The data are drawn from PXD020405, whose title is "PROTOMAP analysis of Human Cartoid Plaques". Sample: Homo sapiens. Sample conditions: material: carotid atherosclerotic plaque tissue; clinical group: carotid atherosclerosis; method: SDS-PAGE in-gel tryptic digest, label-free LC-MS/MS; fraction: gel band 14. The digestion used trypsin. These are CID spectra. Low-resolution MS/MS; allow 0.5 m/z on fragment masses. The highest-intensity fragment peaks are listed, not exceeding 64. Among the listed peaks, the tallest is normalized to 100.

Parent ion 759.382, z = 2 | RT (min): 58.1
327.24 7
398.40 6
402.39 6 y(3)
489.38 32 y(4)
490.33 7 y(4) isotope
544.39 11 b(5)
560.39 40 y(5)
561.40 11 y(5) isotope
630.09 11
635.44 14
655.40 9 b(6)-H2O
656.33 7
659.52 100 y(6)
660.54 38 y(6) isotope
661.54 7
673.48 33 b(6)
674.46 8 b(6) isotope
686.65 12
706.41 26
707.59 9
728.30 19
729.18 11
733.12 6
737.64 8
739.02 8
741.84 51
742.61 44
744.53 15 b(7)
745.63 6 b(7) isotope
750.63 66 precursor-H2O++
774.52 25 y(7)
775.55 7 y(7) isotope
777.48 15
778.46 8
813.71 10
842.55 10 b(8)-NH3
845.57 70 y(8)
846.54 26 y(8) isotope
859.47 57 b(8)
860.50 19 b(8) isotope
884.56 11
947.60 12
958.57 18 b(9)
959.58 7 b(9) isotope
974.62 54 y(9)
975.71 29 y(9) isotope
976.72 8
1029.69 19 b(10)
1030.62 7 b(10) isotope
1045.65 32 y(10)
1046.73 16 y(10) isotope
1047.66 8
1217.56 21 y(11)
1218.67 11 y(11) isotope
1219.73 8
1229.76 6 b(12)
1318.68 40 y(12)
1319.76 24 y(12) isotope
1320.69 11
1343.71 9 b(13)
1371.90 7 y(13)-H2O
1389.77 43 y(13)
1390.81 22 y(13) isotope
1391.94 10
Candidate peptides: {"KATD[+57.0215]AEADVASLNR": 0.90}
Modifications: carbamidomethylation on D4; Neutral mass: 1516.749 Da; Order taken from the database: none